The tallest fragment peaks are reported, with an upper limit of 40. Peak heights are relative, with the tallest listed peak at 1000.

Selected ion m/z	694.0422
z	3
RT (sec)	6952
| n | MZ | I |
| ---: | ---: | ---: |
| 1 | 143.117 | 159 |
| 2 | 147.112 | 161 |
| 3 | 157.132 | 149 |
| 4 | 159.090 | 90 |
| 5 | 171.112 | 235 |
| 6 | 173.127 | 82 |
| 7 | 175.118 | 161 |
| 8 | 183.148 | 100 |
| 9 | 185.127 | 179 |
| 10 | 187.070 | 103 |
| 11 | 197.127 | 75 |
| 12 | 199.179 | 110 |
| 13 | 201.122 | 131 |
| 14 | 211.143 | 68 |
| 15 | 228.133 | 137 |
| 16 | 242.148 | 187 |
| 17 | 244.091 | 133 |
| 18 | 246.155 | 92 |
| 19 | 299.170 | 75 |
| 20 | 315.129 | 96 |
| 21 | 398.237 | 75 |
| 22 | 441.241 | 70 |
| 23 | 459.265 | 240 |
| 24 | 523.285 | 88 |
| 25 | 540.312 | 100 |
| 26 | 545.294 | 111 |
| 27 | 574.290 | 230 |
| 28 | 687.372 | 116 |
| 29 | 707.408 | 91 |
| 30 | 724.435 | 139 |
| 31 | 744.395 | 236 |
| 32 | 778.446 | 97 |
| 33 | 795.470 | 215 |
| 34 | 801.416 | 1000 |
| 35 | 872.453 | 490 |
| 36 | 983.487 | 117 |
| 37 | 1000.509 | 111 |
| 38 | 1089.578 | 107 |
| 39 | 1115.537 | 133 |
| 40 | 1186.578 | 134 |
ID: VAALNALAAVADQAGGLDNVAR
Chance of being right: 99%
Modified residues: none
Explained intensity: 82%
Order taken from the database: V1-A2, L4-A6, L7-A8, N19-V20
Labelled peaks: a2 (143.117), internal AL-CO (157.132), b2 (171.112), y1 (175.118), internal AL (185.127), internal AD (187.070), internal LN (228.133), b3 (242.148), internal DQ (244.091), y2 (246.155), internal ALN (299.170), internal ADQ (315.129), y4 (459.265), b6-NH3 (523.285), b6 (540.312), y5 (574.290), y6 (687.372), b8-NH3 (707.408), b8 (724.435), y7 (744.395), b9-NH3 (778.446), b9 (795.470), y8 (801.416), y9 (872.453), y10-NH3 (983.487), y10 (1000.509), y11 (1115.537), y12 (1186.578)

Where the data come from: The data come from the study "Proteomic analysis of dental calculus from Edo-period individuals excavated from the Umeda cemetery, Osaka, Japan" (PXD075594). Sample conditions: organism: Homo sapiens; material: dental calculus (archaeological). The peptides come from proteins digested with trypsin. Tandem mass spectra were obtained on Q Exactive Plus by means of HCD fragmentation.